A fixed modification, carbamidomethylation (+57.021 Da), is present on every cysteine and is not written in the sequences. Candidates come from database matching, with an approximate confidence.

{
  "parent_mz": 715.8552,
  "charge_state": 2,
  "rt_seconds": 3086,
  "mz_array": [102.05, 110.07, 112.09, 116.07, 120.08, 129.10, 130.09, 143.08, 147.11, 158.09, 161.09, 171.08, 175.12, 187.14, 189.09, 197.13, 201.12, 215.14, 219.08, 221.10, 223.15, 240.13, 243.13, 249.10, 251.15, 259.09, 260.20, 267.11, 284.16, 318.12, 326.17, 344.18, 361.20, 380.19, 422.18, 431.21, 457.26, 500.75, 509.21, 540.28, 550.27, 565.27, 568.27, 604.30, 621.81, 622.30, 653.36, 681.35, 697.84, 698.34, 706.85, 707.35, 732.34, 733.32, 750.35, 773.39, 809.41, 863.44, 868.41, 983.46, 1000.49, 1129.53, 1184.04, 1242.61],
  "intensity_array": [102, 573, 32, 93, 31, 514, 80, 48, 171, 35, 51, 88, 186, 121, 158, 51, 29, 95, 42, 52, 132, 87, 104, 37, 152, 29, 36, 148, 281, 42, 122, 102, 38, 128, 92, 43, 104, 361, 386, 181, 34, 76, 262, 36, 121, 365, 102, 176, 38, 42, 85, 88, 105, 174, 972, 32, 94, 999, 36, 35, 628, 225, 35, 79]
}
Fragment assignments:
  175.12 y1 +R
  422.18 y3 +SC
  509.21 y4 +S
  622.30 y5 +I
  750.35 y6 +Q
  863.44 y7 +L
  1000.49 y8 +H
  500.75 y8(2+)
  1129.53 y9 +E
  565.27 y9(2+)
  1242.61 y10 +L
  621.81 y10(2+)
  189.09 b2 +ST
  431.21 b4 +LE
  568.27 b5 +H
  681.35 b6 +L
  809.41 b7 +Q
  158.09 y1-NH3
  318.12 y2-NH3
  732.34 y6-H2O
  733.32 y6-NH3
  983.46 y8-NH3
  171.08 b2-H2O
  284.16 b3-H2O
  540.28 b10-NH3(2+)
  161.09 a2
  653.36 a6
  706.85 parent-H2O(2+)
  187.14 int(TL-CO)
  197.13 int(TL-H2O)
  201.12 int(IS)
  215.14 int(TL)
  223.15 int(HL-CO)
  243.13 int(LE)
  249.10 int(EH-H2O)
  251.15 int(HL)
  267.11 int(EH)
  326.17 int(TLE-H2O)
  344.18 int(TLE)
  380.19 int(LEH)
  102.05 E immonium
  110.07 H immonium
  112.09 R-NH3 immonium
  707.35 parent-H2O(2+) iso1
First choice: STLEHLQISSCR
Estimated probability: 99%
Runners-up: none found
Mods: only the fixed ones; Explained intensity: 84%; Cleavages seen: 9 of 11; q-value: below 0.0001; Order not shown by the fragments: S1-T2, S10-C11

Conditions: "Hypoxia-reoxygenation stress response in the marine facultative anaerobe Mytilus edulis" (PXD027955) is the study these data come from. Source organism: Mytilus edulis. Proteins were digested with trypsin. Recorded on Q Exactive.